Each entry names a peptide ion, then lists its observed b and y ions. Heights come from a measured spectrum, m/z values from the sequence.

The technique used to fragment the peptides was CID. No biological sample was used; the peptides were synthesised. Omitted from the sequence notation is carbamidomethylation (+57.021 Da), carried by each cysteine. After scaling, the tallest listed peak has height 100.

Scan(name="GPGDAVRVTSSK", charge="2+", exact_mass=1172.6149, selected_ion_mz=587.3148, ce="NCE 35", moz=[212.10, 234.14, 321.18, 327.13, 398.17, 422.22, 424.25, 427.23, 470.75, 481.77, 497.24, 510.28, 514.26, 521.29, 558.80, 653.34, 677.39, 752.40, 776.46, 847.50, 853.45, 940.48, 962.53, 1019.55, 1027.52], y=[6, 25, 31, 67, 8, 44, 92, 8, 19, 25, 11, 19, 33, 50, 100, 47, 75, 36, 39, 86, 94, 53, 19, 28, 69], ion=["b3", "y2", "y3", "b4", "b5", "y4", "y8++", "b9++", "b10++", "y9++", "b6", "y10++", "b11++", "y5", "y11++", "b7", "y6", "b8", "y7", "y8", "b9", "b10", "y9", "y10", "b11"])

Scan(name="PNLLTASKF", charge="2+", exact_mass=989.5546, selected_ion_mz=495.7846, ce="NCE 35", moz=[166.09, 212.10, 277.15, 294.18, 325.19, 381.21, 390.24, 413.25, 438.27, 447.26, 452.25, 539.32, 553.30, 610.36, 666.38, 697.39, 779.47, 825.48, 893.51], y=[23, 64, 5, 14, 68, 25, 5, 20, 36, 4, 43, 15, 100, 16, 72, 18, 56, 30, 19], ion=["y1", "b2", "y5++", "y2", "b3", "y3", "y7++", "b8++", "b4", "y8++", "y4", "b5", "y5", "b6", "y6", "b7", "y7", "b8", "y8"])

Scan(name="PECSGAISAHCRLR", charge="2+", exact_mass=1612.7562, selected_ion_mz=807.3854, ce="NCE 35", moz=[288.20, 387.13, 444.30, 474.17, 505.72, 531.19, 542.30, 570.81, 585.74, 602.22, 604.33, 614.32, 663.79, 694.34, 715.31, 720.33, 741.39, 758.86, 873.38, 899.46, 1010.44, 1012.55, 1140.61, 1170.47, 1227.64, 1326.57, 1439.65], y=[3, 10, 2, 2, 1, 2, 3, 4, 3, 8, 5, 8, 5, 100, 7, 3, 8, 9, 2, 4, 9, 2, 2, 3, 1, 5, 10], ion=["y2", "b3", "y3", "b4", "b10++", "b5", "y9++", "y10++", "b11++", "b6", "y4", "y11++", "b12++", "y12++", "b7", "b13++", "y5", "y13++", "b9", "y7", "b10", "y8", "y10", "b11", "y11", "b12", "b13"])

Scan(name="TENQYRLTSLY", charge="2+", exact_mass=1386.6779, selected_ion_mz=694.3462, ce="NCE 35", moz=[231.10, 295.17, 345.14, 382.20, 453.23, 473.20, 483.24, 503.75, 522.28, 547.27, 579.30, 596.33, 603.81, 636.26, 643.82, 752.43, 792.36, 905.45, 915.49, 1006.50, 1043.55, 1093.53, 1157.59, 1206.61], y=[4, 17, 2, 10, 2, 6, 6, 4, 2, 19, 9, 6, 100, 6, 1, 12, 16, 17, 12, 39, 8, 29, 9, 12], ion=["b2", "y2", "b3", "y3", "b7++", "b4", "y4", "b8++", "y8++", "b9++", "y9++", "y5", "b10++", "b5", "y10++", "y6", "b6", "b7", "y7", "b8", "y8", "b9", "y9", "b10"])

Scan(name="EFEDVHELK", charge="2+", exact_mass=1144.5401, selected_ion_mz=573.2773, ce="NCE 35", moz=[260.20, 370.70, 389.24, 508.76, 526.30, 625.37, 740.39, 869.44, 886.36], y=[60, 20, 20, 40, 80, 40, 60, 100, 40], ion=["y2", "y6++", "y3", "y8++", "y4", "y5", "y6", "y7", "b7"])

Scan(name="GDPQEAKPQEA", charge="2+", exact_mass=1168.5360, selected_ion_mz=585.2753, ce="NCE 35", moz=[398.17, 444.21, 499.25, 527.21, 540.75, 572.30, 598.25, 643.34, 726.34, 772.38, 951.45], y=[2, 13, 100, 9, 7, 7, 13, 8, 7, 5, 4], ion=["b4", "y4", "y9++", "b5", "b10++", "y5", "b6", "y6", "b7", "y7", "b9"])

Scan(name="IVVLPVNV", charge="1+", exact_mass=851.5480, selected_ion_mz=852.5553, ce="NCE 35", moz=[312.23, 425.31, 428.25, 522.36, 541.33, 621.43, 640.40, 735.48, 739.47], y=[7, 7, 100, 3, 35, 16, 11, 24, 4], ion=["b3", "b4", "y4", "b5", "y5", "b6", "y6", "b7", "y7"])

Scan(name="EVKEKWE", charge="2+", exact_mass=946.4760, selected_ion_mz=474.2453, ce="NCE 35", moz=[148.06, 229.12, 334.14, 357.21, 360.19, 400.72, 409.72, 462.23, 486.26, 591.28, 614.35, 719.37, 800.43, 818.44], y=[7, 5, 19, 2, 29, 15, 100, 12, 3, 22, 9, 21, 8, 2], ion=["y1", "b2", "y2", "b3", "y5++", "b6++", "y6++", "y3", "b4", "y4", "b5", "y5", "b6", "y6"])

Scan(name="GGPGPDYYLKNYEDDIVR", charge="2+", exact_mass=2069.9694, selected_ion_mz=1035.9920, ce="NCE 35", moz=[366.18, 387.27, 481.20, 502.30, 617.33, 644.27, 746.37, 785.35, 795.89, 807.33, 842.86, 899.40, 901.93, 909.43, 920.41, 930.44, 978.97, 1007.48, 1023.47, 1048.51, 1151.57, 1162.55, 1264.65, 1325.62, 1427.72, 1454.66, 1569.69, 1590.78, 1684.71, 1705.81, 1797.80, 1802.86, 1859.88, 1896.86], y=[1, 12, 4, 26, 10, 3, 8, 1, 15, 7, 2, 1, 40, 19, 9, 5, 100, 6, 46, 6, 46, 3, 38, 5, 34, 9, 28, 37, 15, 3, 2, 5, 9, 9], ion=["b5", "y3", "b6", "y4", "y5", "b7", "y6", "b14++", "y12++", "b8", "b15++", "b16++", "y14++", "y7", "b9", "y15++", "y16++", "y17++", "y8", "b10", "y9", "b11", "y10", "b12", "y11", "b13", "b14", "y12", "b15", "y13", "b16", "y14", "y15", "b17"])